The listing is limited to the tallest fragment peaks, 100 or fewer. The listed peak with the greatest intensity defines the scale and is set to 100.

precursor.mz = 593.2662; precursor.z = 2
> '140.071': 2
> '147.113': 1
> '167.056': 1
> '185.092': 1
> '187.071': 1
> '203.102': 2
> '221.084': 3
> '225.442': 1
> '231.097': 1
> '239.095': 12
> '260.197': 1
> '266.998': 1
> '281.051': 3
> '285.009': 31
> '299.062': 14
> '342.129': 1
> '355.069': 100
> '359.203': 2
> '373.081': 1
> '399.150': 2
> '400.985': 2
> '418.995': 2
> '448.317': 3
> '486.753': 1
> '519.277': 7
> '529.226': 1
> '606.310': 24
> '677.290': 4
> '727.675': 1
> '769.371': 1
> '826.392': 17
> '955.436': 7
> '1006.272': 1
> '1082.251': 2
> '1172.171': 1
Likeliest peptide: ETEGYSGSDLK
How sure: 0.99
Modified residues: none
Chemical formula: C49H76N12O22
Calculated mass: 1184.5197 Da
Precursor mass error: -1.6 ppm
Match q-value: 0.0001
Measured neutral mass: 1184.518 Da
Residues whose order the peaks leave open: E1-T2, G7-D9
Peak identities: 606.310 (y6), 826.392 (y8), 519.277 (y5), 955.436 (y9), 399.150 (b4-H2O), 203.102 (a2), 769.371 (y7), 260.197 (y2), 342.129 (b3-H2O), 231.097 (b2), 147.113 (y1)

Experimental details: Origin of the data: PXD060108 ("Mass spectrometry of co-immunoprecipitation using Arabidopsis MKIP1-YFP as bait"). In terms of species, the sample is from Arabidopsis thaliana. Digest: trypsin. What were the spectra measured on? Q Exactive. Where isotope peaks gave a fragment's charge, it was converted to its singly charged m/z.